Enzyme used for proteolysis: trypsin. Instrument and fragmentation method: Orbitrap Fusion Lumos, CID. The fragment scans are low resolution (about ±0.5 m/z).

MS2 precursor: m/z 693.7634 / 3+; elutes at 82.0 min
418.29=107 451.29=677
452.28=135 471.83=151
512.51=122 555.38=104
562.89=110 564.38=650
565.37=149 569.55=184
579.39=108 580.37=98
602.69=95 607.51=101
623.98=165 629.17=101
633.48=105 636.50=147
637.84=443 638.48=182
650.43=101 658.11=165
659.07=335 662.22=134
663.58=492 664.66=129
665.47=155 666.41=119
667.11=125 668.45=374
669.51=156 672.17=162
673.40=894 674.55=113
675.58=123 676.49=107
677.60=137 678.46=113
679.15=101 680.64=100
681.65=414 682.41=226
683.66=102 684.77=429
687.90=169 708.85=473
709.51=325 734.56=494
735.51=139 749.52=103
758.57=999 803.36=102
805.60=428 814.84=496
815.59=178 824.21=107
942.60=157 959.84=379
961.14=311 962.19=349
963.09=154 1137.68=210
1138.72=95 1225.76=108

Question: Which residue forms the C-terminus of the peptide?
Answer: That is lysine (K).

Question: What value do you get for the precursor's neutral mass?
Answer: Mass (neutral) 2078.268 Da, computed as (m/z − 1.00728) × 3.

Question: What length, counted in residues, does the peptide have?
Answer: 13 residues long.

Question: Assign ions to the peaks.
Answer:
y_1 +K(tmtpro)	451.29
y_2 +L	564.38
y_3 +V	663.58
y_4 +A	734.56
y_5 +A	805.60
y_6 +H	942.60
y_6 2+	471.83
y_9 2+ +C(cam)VI	658.11
b_2 +(tmtpro)-HL	555.38
b_3 +L	668.45
b_7	1137.68
b_8 2+ +H	637.84
b_9 2+ +A	673.40
b_10 2+ +A	708.85
b_11 2+ +V	758.57
b_12 2+ +L	814.84
b_3-H2O	650.43
b_11-H2O 2+	749.52
precursor-H2O 3+	687.90
y_1 M+1	452.28
y_2 M+1	565.37
y_3 M+1	664.66
b_3 M+1	669.51
y_4 M+1	735.51
b_7 M+1	1138.72

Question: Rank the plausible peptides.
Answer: (tmtpro)-HLLPC(cam)VIHAAVLK(tmtpro) (99%)

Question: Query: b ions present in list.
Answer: b2, b3, b7, b8, b9, b10, b11 and b12.